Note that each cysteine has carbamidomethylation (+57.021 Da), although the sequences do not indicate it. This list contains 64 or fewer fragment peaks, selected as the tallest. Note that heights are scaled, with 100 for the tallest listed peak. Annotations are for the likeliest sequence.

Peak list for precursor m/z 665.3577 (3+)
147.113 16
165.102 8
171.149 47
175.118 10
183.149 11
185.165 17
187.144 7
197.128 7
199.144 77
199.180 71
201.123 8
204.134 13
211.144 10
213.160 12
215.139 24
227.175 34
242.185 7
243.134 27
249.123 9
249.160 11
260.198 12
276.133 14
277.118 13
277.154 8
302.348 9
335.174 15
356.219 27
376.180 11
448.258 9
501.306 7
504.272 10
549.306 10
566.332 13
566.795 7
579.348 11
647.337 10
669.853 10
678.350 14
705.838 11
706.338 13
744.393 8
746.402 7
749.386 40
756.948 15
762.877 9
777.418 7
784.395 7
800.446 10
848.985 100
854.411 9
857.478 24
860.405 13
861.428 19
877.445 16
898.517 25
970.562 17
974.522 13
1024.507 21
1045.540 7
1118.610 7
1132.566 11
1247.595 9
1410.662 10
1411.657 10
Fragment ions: 147.113 is y1, 249.123 is a2, 277.118 is b2, 335.174 is y3, 448.258 is y4, 549.306 is y5, 647.337 is b5, 678.350 is y6, 744.393 is b6, 749.386 is y7, 857.478 is b7, 877.445 is y8, 970.562 is b8, 1024.507 is y9
Candidates, best first: {"FELKEPIIFQAETIGMK": "99%"}
Elemental formula: C93H148N20O26S
Calculated monoisotopic mass: 1993.0594 Da
Error: -4.1 ppm
Source protein: Uncharacterized protein (QR46_1450, A0A132NWX3)
Residues: 260-276
Species: Giardia duodenalis

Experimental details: Source organism: Giardia duodenalis assemblage B. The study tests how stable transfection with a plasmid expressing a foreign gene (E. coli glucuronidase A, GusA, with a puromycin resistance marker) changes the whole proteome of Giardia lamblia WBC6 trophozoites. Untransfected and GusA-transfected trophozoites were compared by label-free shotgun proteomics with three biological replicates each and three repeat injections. Recorded for this sample: strain: WBC6; material: trophozoites; genotype: wild type (untransfected); medium: modified TYI-S-33. The enzyme used for digestion was trypsin. MS instrument: Q Exactive HF | fragmentation: HCD.